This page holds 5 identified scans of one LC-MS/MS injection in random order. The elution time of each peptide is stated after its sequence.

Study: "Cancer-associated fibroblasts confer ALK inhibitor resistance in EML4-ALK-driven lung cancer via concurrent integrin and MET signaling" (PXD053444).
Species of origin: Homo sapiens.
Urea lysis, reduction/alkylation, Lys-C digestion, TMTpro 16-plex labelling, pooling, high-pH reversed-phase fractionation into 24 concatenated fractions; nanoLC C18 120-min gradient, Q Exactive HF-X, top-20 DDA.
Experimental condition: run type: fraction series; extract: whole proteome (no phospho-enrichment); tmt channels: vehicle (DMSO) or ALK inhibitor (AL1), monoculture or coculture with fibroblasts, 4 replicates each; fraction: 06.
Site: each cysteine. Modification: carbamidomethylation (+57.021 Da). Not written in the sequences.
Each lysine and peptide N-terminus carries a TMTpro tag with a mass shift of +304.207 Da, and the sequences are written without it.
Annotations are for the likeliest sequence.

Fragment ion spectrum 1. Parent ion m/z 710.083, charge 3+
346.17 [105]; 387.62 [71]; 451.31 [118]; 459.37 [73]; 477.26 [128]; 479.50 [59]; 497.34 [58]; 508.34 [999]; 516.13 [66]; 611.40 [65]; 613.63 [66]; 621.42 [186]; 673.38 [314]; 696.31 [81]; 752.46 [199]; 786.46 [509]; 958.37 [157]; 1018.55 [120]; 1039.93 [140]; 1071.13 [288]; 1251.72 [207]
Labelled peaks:
ion	m/z
y1	451.31
b2	477.26
y2	508.34
y3	621.42
b4	673.38
y4	752.46
b5	786.46
b7-H2O	1018.55
Candidate peptides:
1. GDPVIYSLQVMLGK | 99%
Recorded at 85.0 min

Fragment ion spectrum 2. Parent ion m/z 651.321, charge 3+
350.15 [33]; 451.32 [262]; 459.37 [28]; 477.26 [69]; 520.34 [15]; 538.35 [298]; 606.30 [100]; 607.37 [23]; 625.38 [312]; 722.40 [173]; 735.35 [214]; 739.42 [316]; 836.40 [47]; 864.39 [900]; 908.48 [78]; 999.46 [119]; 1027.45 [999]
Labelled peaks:
ion	m/z
int(YW)	350.15
y1	451.32
b2	477.26
y2-H2O	520.34
y2	538.35
b3	606.30
y3-H2O	607.37
y3	625.38
y4-NH3	722.40
b4	735.35
y4	739.42
a5	836.40
b5	864.39
y5-NH3	908.48
a6	999.46
b6	1027.45
Candidate peptides:
1. GDEEEYWNSSK | 99%
Recorded at 48.2 min

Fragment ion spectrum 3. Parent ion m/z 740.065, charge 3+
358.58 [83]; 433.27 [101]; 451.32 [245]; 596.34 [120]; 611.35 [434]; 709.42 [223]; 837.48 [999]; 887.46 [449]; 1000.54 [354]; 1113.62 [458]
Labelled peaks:
ion	m/z
b1	433.27
y1	451.32
b2	596.34
y2	611.35
b3	709.42
b4	837.48
y4	887.46
b5	1000.54
b6	1113.62
Candidate peptides:
1. QYIQYLFAFECK | 99%
Recorded at 80.7 min

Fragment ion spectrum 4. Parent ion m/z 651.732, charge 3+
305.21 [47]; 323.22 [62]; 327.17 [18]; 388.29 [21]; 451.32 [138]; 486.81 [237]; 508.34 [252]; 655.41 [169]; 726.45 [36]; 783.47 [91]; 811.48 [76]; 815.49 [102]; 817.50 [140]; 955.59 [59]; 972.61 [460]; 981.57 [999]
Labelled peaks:
ion	m/z
tag ion	305.21
int(PTGA)	327.17
y1	451.32
b6++	486.81
y2	508.34
y3	655.41
y4	726.45
y5	783.47
b6-NH3	955.59
b6	972.61
y7	981.57
Candidate peptides:
1. VRLLADPTGAFGK | 99%
Recorded at 59.3 min

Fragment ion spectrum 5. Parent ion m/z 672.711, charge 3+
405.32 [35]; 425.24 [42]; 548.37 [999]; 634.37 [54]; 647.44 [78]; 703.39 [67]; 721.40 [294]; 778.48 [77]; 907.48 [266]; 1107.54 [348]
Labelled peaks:
ion	m/z
y2	548.37
b3	634.37
y3	647.44
b4-H2O	703.39
b4	721.40
y4	778.48
b5	907.48
b7-H2O	1107.54
Candidate peptides:
1. TIDSWMSIMVPK | 99%
Recorded at 80.2 min